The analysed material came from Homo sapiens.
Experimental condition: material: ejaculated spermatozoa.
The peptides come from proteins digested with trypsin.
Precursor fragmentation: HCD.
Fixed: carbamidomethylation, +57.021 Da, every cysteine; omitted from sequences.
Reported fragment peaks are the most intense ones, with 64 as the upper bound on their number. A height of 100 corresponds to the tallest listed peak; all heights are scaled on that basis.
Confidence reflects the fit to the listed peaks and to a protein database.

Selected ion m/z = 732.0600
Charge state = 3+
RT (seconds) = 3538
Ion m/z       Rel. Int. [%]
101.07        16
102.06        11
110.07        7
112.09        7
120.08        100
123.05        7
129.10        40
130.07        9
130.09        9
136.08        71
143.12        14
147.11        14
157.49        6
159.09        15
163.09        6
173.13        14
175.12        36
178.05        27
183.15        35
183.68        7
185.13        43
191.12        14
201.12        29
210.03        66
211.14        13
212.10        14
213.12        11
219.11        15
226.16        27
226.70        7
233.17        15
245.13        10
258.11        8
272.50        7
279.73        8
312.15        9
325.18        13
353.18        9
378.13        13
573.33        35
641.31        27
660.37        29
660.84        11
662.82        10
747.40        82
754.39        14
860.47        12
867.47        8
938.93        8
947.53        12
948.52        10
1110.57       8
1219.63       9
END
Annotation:
mz,ion
175.12,y1
573.33,y5
660.37,y6
747.40,y7
860.47,y8
947.53,y9
1110.57,y10
258.11,b3
353.18,b4-H2O
102.06,a1
112.09,immonium R-NH3
120.08,immonium F
136.08,immonium Y
Candidates:
1. EAGIVFGSLPIYSISSPTSLR - 90%
Mods: none | Monoisotopic mass: 2193.1681 Da | Mass error: -4.5 ppm | Explained intensity: 40% | Backbone bonds with an ion: 8 of 20 | Source protein: WD repeat-containing protein 64 (WDR64, B1ANS9) | Measured neutral mass: 2193.158 Da